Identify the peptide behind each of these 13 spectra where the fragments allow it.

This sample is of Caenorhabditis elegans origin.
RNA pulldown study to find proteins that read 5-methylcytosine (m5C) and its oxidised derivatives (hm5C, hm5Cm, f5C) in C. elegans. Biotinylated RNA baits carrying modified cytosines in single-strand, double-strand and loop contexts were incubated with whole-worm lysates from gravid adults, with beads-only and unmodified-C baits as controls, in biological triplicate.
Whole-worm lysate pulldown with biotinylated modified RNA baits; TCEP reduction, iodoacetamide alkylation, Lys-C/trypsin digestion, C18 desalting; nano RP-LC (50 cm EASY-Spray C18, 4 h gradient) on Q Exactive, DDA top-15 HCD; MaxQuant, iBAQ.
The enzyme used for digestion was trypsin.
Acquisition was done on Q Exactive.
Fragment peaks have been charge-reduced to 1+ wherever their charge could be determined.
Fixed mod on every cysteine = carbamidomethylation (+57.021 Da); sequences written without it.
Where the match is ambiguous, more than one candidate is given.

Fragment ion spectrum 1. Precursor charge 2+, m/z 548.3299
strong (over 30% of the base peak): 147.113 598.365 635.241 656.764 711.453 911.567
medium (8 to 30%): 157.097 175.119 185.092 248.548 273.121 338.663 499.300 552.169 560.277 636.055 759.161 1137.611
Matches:
1. SPSLLVNPLR, probability 99%
Calculated monoisotopic mass: 1094.6448 Da | Intensity explained: 51% | Protein: ARC105/Med15 mediator subunit C-terminal domain-containing protein (CELE_Y75B8A.8, Q9XW73) | Residues: 590-599 | Precursor neutral mass: 1094.645 Da
Ions assigned: 175.12 [y1] | 499.30 [y4] | 598.37 [y5] | 711.45 [y6] | 911.57 [y8] | 185.09 [b2] | 157.10 [a2]

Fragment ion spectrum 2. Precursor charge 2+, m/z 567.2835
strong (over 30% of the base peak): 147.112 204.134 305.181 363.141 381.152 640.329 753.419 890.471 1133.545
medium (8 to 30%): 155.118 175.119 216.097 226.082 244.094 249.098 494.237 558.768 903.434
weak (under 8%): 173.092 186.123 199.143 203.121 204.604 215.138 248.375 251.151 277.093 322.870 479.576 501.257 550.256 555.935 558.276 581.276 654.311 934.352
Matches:
1. NEHISFTTGK, probability 99%
Calculated monoisotopic mass: 1132.5513 Da | Intensity explained: 68% | Protein: Protein mago nashi homolog (mag-1, P49029) | Residues: 100-109 | Precursor neutral mass: 1132.552 Da
Ions assigned: 147.11 [y1] | 204.13 [y2] | 305.18 [y3] | 640.33 [y6] | 753.42 [y7] | 890.47 [y8] | 244.09 [b2] | 381.15 [b3] | 494.24 [b4] | 581.28 [b5] | 186.12 [y2-H2O] | 501.26 [y9-H2O^2+] | 226.08 [b2-H2O] | 363.14 [b3-H2O] | 216.10 [a2] | 558.28 [prec-H2O^2+] | 558.77 [prec-NH3^2+] | 251.15 [int(HI)]

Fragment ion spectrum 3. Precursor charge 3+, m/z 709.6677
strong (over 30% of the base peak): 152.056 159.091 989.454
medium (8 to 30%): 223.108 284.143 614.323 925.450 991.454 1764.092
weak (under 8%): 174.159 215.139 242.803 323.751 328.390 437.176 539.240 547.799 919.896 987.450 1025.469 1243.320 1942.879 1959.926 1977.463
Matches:
1. SYWLSTSEAIPMM[Oxidation]PVNER, probability 35%
2. SYWLSTSEAIPM[Oxidation]MPVNER, probability 20%
Precursor neutral mass: 2125.981 Da
Ions assigned, assuming the first: 614.32 [y5] | 989.45 [y8] | 437.18 [b3] | 1025.47 [b9] | 925.45 [y8-CH4SO] | 223.11 [a2] | 159.09 [immonium W]

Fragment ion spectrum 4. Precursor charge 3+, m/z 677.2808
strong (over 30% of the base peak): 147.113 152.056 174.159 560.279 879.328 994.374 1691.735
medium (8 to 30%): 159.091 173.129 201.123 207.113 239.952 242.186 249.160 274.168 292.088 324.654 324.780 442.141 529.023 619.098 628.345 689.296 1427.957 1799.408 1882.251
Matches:
1. ATNLCELYADGNDDDSEK, probability 60%
Precursor neutral mass: 2028.821 Da
Ions assigned: 147.11 [y1] | 879.33 [y8] | 994.37 [y9] | 689.30 [b6]

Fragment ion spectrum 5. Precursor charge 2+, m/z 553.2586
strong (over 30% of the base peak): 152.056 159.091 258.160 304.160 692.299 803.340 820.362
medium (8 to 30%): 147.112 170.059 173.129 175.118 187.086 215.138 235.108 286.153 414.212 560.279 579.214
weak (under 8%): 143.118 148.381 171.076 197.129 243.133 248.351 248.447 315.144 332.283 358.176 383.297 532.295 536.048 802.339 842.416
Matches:
1. VWQICDER, probability 99%
Calculated monoisotopic mass: 1104.5022 Da | Intensity explained: 56% | Protein: rRNA biogenesis protein RRP5 (let-716, Q18038) | Residues: 485-492 | Precursor neutral mass: 1104.503 Da
Ions assigned: 175.12 [y1] | 304.16 [y2] | 579.21 [y4] | 692.30 [y5] | 820.36 [y6] | 286.15 [b2] | 414.21 [b3] | 258.16 [a2] | 315.14 [int(WQ)] | 159.09 [immonium W]

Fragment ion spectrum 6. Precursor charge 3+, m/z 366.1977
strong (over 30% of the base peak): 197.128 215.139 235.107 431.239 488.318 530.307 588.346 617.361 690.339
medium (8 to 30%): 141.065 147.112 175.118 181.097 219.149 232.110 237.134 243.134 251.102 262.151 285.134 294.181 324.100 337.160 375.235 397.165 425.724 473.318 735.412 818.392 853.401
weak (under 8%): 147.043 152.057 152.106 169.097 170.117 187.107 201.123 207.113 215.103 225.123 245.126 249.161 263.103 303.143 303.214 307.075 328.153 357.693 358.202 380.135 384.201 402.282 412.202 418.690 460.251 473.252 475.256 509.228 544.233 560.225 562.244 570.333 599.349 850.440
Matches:
1. FVDFDAVRK, probability 99%
Calculated monoisotopic mass: 1095.5713 Da | Intensity explained: 15% | Protein: Dynamin (dyn-1, P39055) | Residues: 93-101 | Precursor neutral mass: 1095.571 Da
Ions assigned: 147.11 [y1] | 303.21 [y2] | 402.28 [y3] | 473.32 [y4] | 588.35 [y5] | 735.41 [y6] | 850.44 [y7] | 425.72 [y7^2+] | 475.26 [y8^2+] | 570.33 [y5-H2O] | 219.15 [a2]

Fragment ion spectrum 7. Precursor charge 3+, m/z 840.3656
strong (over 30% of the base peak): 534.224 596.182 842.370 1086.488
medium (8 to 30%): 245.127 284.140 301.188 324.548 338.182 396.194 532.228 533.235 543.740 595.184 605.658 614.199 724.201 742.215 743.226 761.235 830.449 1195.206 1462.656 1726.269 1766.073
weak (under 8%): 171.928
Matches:
1. FFTTCGLQEGYEPFCVNMYR, probability 60%
Precursor neutral mass: 2518.075 Da
Ions assigned: 338.18 [y2] | 842.37 [y6] | 1086.49 [y8] | 543.74 [y8^2+] | 396.19 [b3]

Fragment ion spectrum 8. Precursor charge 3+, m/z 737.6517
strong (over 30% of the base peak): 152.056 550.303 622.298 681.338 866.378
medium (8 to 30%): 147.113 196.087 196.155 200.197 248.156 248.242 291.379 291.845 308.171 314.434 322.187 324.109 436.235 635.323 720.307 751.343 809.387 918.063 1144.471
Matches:
1. IHGIEMQEEDYDEGETSTK, probability 99%
Calculated monoisotopic mass: 2209.9321 Da | Intensity explained: 54% | Protein: Coiled-coil domain-containing protein 12 (ccdc-12, Q95XJ1) | Residues: 41-59 | Precursor neutral mass: 2209.933 Da
Ions assigned: 147.11 [y1] | 248.16 [y2] | 436.24 [y4] | 622.30 [y6] | 751.34 [y7] | 866.38 [y8] | 1144.47 [y10] | 308.17 [b3] | 550.30 [b5] | 681.34 [b6] | 809.39 [b7]

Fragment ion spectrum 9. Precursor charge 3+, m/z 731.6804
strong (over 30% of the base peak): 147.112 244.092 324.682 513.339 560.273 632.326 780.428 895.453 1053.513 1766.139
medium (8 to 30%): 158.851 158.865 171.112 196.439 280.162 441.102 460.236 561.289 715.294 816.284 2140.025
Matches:
1. AVNNEGESEPLSADQYTQIK, probability 90%
Calculated monoisotopic mass: 2192.0233 Da | Intensity explained: 37% | Protein: Twitchin (unc-22, Q23551) | Residues: 1967-1986 | Precursor neutral mass: 2192.019 Da
Ions assigned: 147.11 [y1] | 780.43 [y6] | 895.45 [y7] | 1053.51 [y9] | 632.33 [y11^2+] | 171.11 [b2]

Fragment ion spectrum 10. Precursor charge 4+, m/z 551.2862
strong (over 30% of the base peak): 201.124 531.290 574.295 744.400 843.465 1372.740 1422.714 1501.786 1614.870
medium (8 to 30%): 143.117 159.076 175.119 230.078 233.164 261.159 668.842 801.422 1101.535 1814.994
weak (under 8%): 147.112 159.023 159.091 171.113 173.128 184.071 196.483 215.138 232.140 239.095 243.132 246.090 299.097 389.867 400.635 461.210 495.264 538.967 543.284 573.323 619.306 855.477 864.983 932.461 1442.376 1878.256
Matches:
1. SANDSLLETNHDRIPVAPPR, probability 90%
Calculated monoisotopic mass: 2201.1189 Da | Intensity explained: 33% | Protein: Vesicle-fusing ATPase (nsf-1, Q94392) | Residues: 28-47 | Precursor neutral mass: 2201.116 Da
Ions assigned: 175.12 [y1] | 1372.74 [y12] | 1501.79 [y13] | 1614.87 [y14] | 538.97 [y14^3+] | 1814.99 [y16] | 159.08 [b2] | 855.48 [y15-H2O^2+]

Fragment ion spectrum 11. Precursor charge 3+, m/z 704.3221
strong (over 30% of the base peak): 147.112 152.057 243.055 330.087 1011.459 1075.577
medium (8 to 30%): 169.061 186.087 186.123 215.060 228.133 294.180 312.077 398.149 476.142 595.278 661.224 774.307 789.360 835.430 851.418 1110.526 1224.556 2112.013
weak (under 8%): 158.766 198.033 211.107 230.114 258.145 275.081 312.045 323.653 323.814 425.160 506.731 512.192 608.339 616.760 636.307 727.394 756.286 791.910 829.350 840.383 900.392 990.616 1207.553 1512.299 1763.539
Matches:
1. GQCDAELINVCNENSLFK, probability 99%
Calculated monoisotopic mass: 2109.9459 Da | Intensity explained: 26% | Protein: Probable clathrin heavy chain 1 (chc-1, P34574) | Residues: 926-943 | Precursor neutral mass: 2109.944 Da
Ions assigned: 147.11 [y1] | 294.18 [y2] | 608.34 [y5] | 851.42 [y7] | 1011.46 [y8] | 1110.53 [y9] | 1224.56 [y10] | 186.09 [b2] | 661.22 [b6] | 774.31 [b7] | 169.06 [b2-NH3] | 476.14 [int(CDAE)]

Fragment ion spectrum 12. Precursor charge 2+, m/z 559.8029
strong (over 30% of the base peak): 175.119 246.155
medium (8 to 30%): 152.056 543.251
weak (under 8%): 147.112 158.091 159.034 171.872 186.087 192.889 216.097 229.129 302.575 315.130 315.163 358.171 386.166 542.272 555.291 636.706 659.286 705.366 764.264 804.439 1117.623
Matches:
1. TNVVQSMLAR, probability 99%
Calculated monoisotopic mass: 1117.5914 Da | Intensity explained: 63% | Protein: Phosphatidylinositol-3-phosphatase SAC1 (sacm-1l, Q93641) | Residues: 414-423 | Precursor neutral mass: 1117.591 Da
Ions assigned: 175.12 [y1] | 246.16 [y2] | 705.37 [y6] | 804.44 [y7] | 216.10 [b2] | 315.16 [b3] | 158.09 [y1-NH3] | 229.13 [y2-NH3]

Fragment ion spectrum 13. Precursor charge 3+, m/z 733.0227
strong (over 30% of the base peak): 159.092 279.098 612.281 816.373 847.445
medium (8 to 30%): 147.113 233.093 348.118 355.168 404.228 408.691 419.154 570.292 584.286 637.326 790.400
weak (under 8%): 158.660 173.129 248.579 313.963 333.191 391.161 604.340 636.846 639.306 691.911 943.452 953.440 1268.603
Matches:
1. SPPCGIPPFLDSLPEDAQEK, probability 90%
Calculated monoisotopic mass: 2196.0409 Da | Intensity explained: 44% | Protein: DUF148 domain-containing protein (CELE_F57H12.6, O45097) | Residues: 23-42 | Precursor neutral mass: 2196.046 Da
Ions assigned: 147.11 [y1] | 816.37 [y7] | 408.69 [y7^2+] | 639.31 [y17^3+] | 612.28 [b6] | 1268.60 [b12] | 584.29 [a6] | 570.29 [int(PPFLD)]